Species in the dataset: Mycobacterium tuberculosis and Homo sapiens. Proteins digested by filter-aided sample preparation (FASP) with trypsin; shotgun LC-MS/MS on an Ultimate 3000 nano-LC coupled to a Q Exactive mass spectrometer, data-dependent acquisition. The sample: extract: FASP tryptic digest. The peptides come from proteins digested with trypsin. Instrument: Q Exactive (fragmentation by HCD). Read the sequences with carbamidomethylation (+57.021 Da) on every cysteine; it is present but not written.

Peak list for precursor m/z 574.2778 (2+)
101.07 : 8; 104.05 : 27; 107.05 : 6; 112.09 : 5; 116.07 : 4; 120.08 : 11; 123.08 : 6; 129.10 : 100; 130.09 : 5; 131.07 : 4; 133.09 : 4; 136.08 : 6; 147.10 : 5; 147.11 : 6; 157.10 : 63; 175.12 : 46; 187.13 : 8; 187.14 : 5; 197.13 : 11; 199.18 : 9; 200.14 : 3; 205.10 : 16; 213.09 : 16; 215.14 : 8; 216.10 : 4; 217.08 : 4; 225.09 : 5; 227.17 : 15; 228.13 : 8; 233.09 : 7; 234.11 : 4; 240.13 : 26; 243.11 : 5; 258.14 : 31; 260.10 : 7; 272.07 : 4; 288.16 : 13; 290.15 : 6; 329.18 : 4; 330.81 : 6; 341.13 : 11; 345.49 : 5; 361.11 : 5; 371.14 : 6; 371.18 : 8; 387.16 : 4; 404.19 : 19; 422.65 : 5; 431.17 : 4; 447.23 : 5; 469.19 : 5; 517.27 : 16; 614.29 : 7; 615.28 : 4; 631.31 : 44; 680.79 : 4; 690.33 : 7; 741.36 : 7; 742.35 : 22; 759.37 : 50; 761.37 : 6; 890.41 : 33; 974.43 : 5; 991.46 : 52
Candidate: [Carbamyl]-ITMQNLNDR (fair, 80%); or [Carbamyl]-LTMQNLNDR (speculative, 10%)
I/L variants: identical fragment masses.
Peak annotations under the best match:
101.07 : 8 "immonium Q"; 104.05 : 27 "immonium M"; 107.05 : 6 "none"; 112.09 : 5 "immonium R-NH3"; 116.07 : 4 "none"; 120.08 : 11 "none"; 123.08 : 6 "none"; 129.10 : 100 "a1"; 130.09 : 5 "none"; 131.07 : 4 "none"; 133.09 : 4 "none"; 136.08 : 6 "none"; 147.10 : 5 "none"; 147.11 : 6 "none"; 157.10 : 63 "b1"; 175.12 : 46 "y1"; 187.13 : 8 "none"; 187.14 : 5 "none"; 197.13 : 11 "none"; 199.18 : 9 "none"; 200.14 : 3 "internal NL-CO"; 205.10 : 16 "internal TM-CO"; 213.09 : 16 "none"; 215.14 : 8 "none"; 216.10 : 4 "none"; 217.08 : 4 "none"; 225.09 : 5 "none"; 227.17 : 15 "none"; 228.13 : 8 "internal NL"; 233.09 : 7 "internal TM"; 234.11 : 4 "none"; 240.13 : 26 "b2-H2O"; 243.11 : 5 "internal QN"; 258.14 : 31 "b2"; 260.10 : 7 "internal MQ"; 272.07 : 4 "none"; 288.16 : 13 "none"; 290.15 : 6 "y2"; 329.18 : 4 "none"; 330.81 : 6 "none"; 341.13 : 11 "none"; 345.49 : 5 "none"; 361.11 : 5 "none"; 371.14 : 6 "none"; 371.18 : 8 "none"; 387.16 : 4 "y3-NH3"; 404.19 : 19 "y3"; 422.65 : 5 "none"; 431.17 : 4 "none"; 447.23 : 5 "none"; 469.19 : 5 "none"; 517.27 : 16 "y4"; 614.29 : 7 "y5-NH3"; 615.28 : 4 "none"; 631.31 : 44 "y5"; 680.79 : 4 "none"; 690.33 : 7 "none"; 741.36 : 7 "y6-H2O"; 742.35 : 22 "y6-NH3"; 759.37 : 50 "y6"; 761.37 : 6 "none"; 890.41 : 33 "y7"; 974.43 : 5 "y8-NH3"; 991.46 : 52 "y8"